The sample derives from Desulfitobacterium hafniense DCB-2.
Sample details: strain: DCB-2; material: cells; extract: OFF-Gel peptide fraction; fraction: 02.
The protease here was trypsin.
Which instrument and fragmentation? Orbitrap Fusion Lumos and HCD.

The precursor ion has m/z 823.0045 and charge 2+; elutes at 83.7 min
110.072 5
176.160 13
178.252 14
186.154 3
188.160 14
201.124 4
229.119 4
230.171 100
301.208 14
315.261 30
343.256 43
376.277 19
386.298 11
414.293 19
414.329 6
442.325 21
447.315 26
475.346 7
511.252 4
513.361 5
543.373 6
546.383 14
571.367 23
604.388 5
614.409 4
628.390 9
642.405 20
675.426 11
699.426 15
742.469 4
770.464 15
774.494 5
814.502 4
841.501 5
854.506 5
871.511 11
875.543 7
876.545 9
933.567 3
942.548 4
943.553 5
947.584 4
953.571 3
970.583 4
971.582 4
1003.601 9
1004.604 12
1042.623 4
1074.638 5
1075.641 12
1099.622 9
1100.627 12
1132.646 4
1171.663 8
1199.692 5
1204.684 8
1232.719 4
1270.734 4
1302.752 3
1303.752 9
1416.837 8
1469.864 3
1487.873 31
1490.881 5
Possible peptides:
1) [TMT6plex]-IVQEALTN[Deamidated]VAK[TMT6plex] 0.80
2) [TMT6plex]-IVQEATLN[Deamidated]VAK[TMT6plex] 0.10
3) [TMT6plex]-IVEQALTN[Deamidated]VAK[TMT6plex] 0.05
Two adjacent residues could be the other way round.
What each peak is (best match): {"230.171": "whole tag", "315.261": "a1", "343.256": "b1", "376.277": "y1", "414.329": "a2", "442.325": "b2", "447.315": "y2", "546.383": "y3", "699.426": "b4", "742.469": "a5", "770.464": "b5", "875.543": "y6", "1099.622": "b8", "1100.627": "b8 M+1", "1302.752": "y10"}